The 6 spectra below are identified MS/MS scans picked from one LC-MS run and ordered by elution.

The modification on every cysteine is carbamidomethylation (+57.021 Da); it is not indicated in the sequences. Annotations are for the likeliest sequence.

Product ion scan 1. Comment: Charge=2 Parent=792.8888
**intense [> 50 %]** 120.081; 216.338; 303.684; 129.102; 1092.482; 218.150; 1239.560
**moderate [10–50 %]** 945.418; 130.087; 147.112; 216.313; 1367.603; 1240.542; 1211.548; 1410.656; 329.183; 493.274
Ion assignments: {"147.112": "y1+", "218.150": "y2+", "493.274": "y4+", "945.418": "b8+", "1092.482": "b9+", "1239.560": "b10+", "1367.603": "b11+", "129.102": "y1-H2O+", "130.087": "y1-NH3+", "329.183": "y3-NH3+", "120.081": "imm(F)"}
Leading candidate: TNTDRVEEFFQAK
ID confidence: 90%
Alternatives: nothing close
Modifications: none
Monoisotopic mass: 1583.7580 Da
Error: +3.2 ppm
Bonds covered: 5 of 12
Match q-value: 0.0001
From protein: Global transcriptional regulator CodY (codY, P59388)
Position in protein: 61-73
Precursor neutral mass: 1583.763 Da

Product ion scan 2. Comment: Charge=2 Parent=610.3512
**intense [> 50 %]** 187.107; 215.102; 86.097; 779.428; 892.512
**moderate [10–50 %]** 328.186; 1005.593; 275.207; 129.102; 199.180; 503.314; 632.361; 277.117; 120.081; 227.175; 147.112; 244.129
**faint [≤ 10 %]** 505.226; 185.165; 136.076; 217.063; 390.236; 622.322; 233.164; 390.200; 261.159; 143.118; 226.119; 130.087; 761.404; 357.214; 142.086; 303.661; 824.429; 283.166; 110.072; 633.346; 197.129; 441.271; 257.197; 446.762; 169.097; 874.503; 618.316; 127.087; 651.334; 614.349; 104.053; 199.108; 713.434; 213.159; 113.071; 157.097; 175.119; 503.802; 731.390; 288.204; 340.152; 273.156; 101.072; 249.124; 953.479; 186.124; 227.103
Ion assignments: {"147.112": "y1+", "275.207": "y2+", "390.236": "y3+", "503.314": "y4+", "632.361": "y5+", "779.428": "y6+", "892.512": "y7+", "446.762": "y7++", "1005.593": "y8+", "215.102": "b2+", "328.186": "b3+", "441.271": "b4+", "129.102": "y1-H2O+", "130.087": "y1-NH3+", "257.197": "y2-H2O+", "614.349": "y5-H2O+", "874.503": "y7-H2O+", "187.107": "a2+", "185.165": "int. VL-CO", "199.180": "int. LL-CO", "213.159": "int. VL", "227.175": "int. LL", "233.164": "int. LF-CO", "244.129": "int. DK", "249.124": "int. FE-CO", "261.159": "int. LF", "277.117": "int. FE", "357.214": "int. LDK", "390.200": "int. LFE", "505.226": "int. FELD", "86.097": "imm(L/I)", "120.081": "imm(F)"}
Leading candidate: DVLLFELDKK
ID confidence: 99%
Alternatives: nothing close
Modifications: none
Monoisotopic mass: 1218.6860 Da
Error: +1.5 ppm
Bonds covered: 8 of 9
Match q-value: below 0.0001
From protein: Aldehyde-alcohol dehydrogenase (adhE, A0AAX1K2M4)
Position in protein: 329-338
Precursor neutral mass: 1218.688 Da

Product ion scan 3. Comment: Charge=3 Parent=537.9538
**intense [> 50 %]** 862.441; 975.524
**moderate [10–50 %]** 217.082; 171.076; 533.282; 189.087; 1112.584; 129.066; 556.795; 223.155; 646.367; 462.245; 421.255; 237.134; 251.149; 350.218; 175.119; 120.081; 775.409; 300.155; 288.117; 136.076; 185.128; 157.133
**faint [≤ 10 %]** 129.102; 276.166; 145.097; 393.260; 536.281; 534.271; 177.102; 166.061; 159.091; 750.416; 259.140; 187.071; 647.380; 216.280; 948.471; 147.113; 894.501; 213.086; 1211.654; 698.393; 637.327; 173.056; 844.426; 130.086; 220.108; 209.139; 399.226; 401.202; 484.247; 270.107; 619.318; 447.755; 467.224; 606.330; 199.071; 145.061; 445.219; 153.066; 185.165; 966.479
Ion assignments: {"175.119": "y1+", "276.166": "y2+", "462.245": "y3+", "533.282": "y4+", "646.367": "y5+", "775.409": "y6+", "862.441": "y7+", "975.524": "y8+", "1112.584": "y9+", "556.795": "y9++", "1211.654": "y10+", "606.330": "y10++", "698.393": "y12++", "217.082": "b2+", "288.117": "b3+", "401.202": "b4+", "637.327": "b6+", "750.416": "b7+", "966.479": "b9+", "259.140": "y2-NH3+", "445.219": "y3-NH3+", "844.426": "y7-H2O+", "199.071": "b2-H2O+", "270.107": "b3-H2O+", "619.318": "b6-H2O+", "948.471": "b9-H2O+", "189.087": "a2+", "157.133": "int. AL-CO", "185.128": "int. AL", "187.071": "int. DA", "209.139": "int. VH-CO", "223.155": "int. HI-CO", "237.134": "int. VH", "251.149": "int. HI", "300.155": "int. DAL", "350.218": "int. LVH", "399.226": "int. DALV", "421.255": "int. ALVH", "467.224": "int. HISE", "159.091": "imm(W)"}
Leading candidate: TDALVHISEIAWTR
ID confidence: 99%
Alternatives: nothing close
Modifications: none
Monoisotopic mass: 1610.8417 Da
Error: -1.3 ppm
Bonds covered: 12 of 13
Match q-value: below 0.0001
From protein: Polyribonucleotide nucleotidyltransferase (pnp, Q8DWB2)
Position in protein: 648-661
Precursor neutral mass: 1610.840 Da

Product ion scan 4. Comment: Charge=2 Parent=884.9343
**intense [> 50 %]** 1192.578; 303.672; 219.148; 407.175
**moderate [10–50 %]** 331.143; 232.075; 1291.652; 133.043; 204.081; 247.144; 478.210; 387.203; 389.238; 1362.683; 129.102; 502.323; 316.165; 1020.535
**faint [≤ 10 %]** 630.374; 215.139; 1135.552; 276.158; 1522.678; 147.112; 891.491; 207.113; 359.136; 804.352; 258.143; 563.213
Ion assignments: {"147.112": "y1+", "276.158": "y2+", "389.238": "y3+", "502.323": "y4+", "630.374": "y5+", "891.491": "y7+", "1020.535": "y8+", "1135.552": "y9+", "1192.578": "y10+", "1291.652": "y11+", "1362.683": "y12+", "247.144": "b2+", "407.175": "b3+", "478.210": "b4+", "129.102": "y1-H2O+", "258.143": "y2-H2O+", "219.148": "a2+", "204.081": "int. CA-CO", "232.075": "int. CA", "331.143": "int. VCA", "133.043": "imm(C(cam))"}
Leading candidate: FVCAVGDENFQILEK
ID confidence: 99%
Alternatives: nothing close
Modifications: only the fixed ones
Monoisotopic mass: 1767.8502 Da
Error: +2.2 ppm
Bonds covered: 12 of 14
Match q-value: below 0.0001
From protein: Fructokinase (scrK, Q07211)
Position in protein: 15-29
Precursor neutral mass: 1767.854 Da

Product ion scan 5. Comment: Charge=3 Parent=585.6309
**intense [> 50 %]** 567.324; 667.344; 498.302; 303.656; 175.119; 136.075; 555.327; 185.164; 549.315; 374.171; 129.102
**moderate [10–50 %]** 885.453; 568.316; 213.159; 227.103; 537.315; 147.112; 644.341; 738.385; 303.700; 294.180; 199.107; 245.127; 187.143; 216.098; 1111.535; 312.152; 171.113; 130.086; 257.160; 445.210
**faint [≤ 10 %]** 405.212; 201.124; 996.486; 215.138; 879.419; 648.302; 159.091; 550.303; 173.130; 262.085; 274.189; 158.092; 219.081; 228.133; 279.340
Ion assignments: {"147.112": "y1+", "294.180": "y2+", "667.344": "y5+", "738.385": "y6+", "885.453": "y7+", "1111.535": "y9+", "213.159": "b2+", "644.341": "b6+", "129.102": "y1-H2O+", "130.086": "y1-NH3+", "405.212": "y3-H2O+", "996.486": "y8-H2O+", "185.164": "a2+", "374.171": "int. PEF", "445.210": "int. PEFA"}
Leading candidate: IVVAM(+15.99)NPEFAPFEFK
ID confidence: 99%
Alternatives: nothing close
Modifications: oxidation on M5
Monoisotopic mass: 1753.8749 Da
Error: -2.3 ppm
Bonds covered: 7 of 14
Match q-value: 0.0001
From protein: Transporter substrate-binding domain-containing protein (IGS65_004050, A0AAX1K4K2)
Position in protein: 41-55
Precursor neutral mass: 1753.871 Da

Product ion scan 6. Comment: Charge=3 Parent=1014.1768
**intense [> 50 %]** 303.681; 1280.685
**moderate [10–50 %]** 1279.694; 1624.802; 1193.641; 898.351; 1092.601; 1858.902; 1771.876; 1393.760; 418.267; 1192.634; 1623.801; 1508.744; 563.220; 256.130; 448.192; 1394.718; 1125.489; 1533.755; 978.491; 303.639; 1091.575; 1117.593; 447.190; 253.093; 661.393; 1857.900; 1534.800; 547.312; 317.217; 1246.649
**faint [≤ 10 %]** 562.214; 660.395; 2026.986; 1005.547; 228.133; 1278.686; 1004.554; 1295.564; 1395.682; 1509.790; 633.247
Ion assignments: {"1117.593": "y9+", "1246.649": "y10+", "1533.755": "y12+", "1394.718": "y25++", "253.093": "b2+", "898.351": "b9+", "1125.489": "b11+", "1295.564": "b13+"}
Leading candidate: HDGDTGSVEVQVAVLTWEINHLNEHIK
ID confidence: 90%
Alternatives: nothing close
Modifications: none
Monoisotopic mass: 3039.5050 Da
Error: +1.2 ppm
Bonds covered: 7 of 26
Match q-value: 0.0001
From protein: Small ribosomal subunit protein uS15 (rpsO, Q8DWB3)
Position in protein: 18-44
Precursor neutral mass: 3039.509 Da

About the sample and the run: Sampled organism(s): Streptococcus mutans serotype C. Experimental condition: material: cytoplasmic membrane; medium: Terleckyj defined medium; genotype: wild type. For digestion, trypsin was used. For these measurements the instrument was Q Exactive HF.